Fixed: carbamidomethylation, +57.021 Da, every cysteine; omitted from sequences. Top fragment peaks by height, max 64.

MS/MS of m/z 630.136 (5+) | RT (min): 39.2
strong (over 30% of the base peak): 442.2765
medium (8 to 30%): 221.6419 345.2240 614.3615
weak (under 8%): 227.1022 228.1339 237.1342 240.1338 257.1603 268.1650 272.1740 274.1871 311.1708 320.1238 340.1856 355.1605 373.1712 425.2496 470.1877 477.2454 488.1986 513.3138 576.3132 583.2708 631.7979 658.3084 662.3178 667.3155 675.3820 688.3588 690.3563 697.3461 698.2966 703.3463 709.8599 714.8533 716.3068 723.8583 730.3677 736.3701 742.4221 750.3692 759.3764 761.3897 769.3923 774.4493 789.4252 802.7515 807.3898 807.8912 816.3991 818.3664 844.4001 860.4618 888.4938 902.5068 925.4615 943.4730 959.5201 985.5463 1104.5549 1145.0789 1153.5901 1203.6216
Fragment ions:
y2 +VR 274.1871
y3 +A 345.2240
y4 +P 442.2765
y4^2 221.6419
y5 +A 513.3138
y5^2 257.1603
y6 +T 614.3615
y7 +Q 742.4221
b3 +EKD 373.1712
b4 +D 488.1986
b6 +ID 716.3068
b7 +K 844.4001
b8 +V 943.4730
b10^2 +W[Trp->Kynurenin]E 631.7979
b11^2 +A 667.3155
b12^2 +L 723.8583
b13^2 +A 759.3764
b14^2 +N 816.3991
b18^3 703.3463
b19^3 +V 736.3701
b20^2 +V 1153.5901
b20^3 769.3923
y4-NH3 425.2496
b2-H2O 240.1338
b3-H2O 355.1605
b4-H2O 470.1877
b5-H2O 583.2708
b6-H2O 698.2966
b8-H2O 925.4615
b11-H2O^2 658.3084
b12-H2O^2 714.8533
b13-H2O^2 750.3692
b14-H2O^2 807.3898
b14-NH3^2 807.8912
b20-NH3^2 1145.0789
int. PE 227.1022
int. VQ 228.1339
int. HV 237.1342
int. PAV 268.1650
int. W[Trp->Kynurenin]E 320.1238
int. PEL 340.1856
int. PELH 477.2454
int. PELHV 576.3132
int. PELHVV 675.3820
Peptide call: EKDDIDKVW[Trp->Kynurenin]EALANPELHVVVQTAPAVR (confidence 85%)
Mods: oxidation to kynurenine on W9
Theoretical neutral mass: 3145.6408 Da
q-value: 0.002
Taxon: Acetivibrio thermocellus

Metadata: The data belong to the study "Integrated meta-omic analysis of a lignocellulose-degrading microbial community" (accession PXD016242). Sample conditions: organism: SEM1b microbial consortium (Ruminiclostridium thermocellum, Coprothermobacter proteolyticus, Methanothermobacter thermautotrophicus and others); material: cells from culture; medium: spruce cellulose medium; time: 13 h. Protease used: trypsin. For these measurements the instrument was Q Exactive and fragmentation was done by HCD.